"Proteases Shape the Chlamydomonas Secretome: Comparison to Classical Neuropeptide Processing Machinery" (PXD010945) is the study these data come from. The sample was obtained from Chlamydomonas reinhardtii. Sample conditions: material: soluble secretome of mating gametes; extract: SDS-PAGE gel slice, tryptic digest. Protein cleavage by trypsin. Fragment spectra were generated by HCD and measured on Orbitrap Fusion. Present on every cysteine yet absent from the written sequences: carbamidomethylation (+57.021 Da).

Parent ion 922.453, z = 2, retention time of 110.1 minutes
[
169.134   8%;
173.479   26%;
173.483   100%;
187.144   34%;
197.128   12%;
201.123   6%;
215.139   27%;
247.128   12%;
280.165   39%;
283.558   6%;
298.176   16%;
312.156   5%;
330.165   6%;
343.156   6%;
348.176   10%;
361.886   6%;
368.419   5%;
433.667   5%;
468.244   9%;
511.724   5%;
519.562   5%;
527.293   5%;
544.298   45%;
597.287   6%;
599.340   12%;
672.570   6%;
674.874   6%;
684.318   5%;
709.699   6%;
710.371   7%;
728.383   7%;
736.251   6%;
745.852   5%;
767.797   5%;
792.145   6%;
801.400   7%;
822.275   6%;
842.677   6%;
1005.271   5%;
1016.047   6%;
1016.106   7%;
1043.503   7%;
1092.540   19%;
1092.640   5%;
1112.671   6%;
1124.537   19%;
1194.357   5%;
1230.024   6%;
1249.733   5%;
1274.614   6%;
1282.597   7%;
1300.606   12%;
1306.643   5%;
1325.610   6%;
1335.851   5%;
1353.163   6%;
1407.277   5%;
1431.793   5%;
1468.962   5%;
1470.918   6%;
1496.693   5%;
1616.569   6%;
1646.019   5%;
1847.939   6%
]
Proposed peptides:
1. LSELGVEWEEGAPVTLD | very high
Chemical formula: C82H126N18O30; Theoretical neutral mass: 1842.8887 Da; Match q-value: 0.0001; From protein: L-ascorbate peroxidase (apx1, O49822); Location: 311-327; Observed mass: 1842.891 Da; Residues the ladder does not order: L1-S2, L4-V6, W8-E9, E10-A12, P13-V14, L16-D17
Fragment annotation:
  247.13 y2+
  348.18 y3+
  544.30 y5+
  801.40 y8+
  201.12 b2+
  330.17 b3+
  599.34 b6+
  728.38 b7+
  1043.50 b9+
  1300.61 b12+
  312.16 b3-H2O+
  710.37 b7-H2O+
  1282.60 b12-H2O+
  280.17 int(PVT-H2O)
  298.18 int(PVT)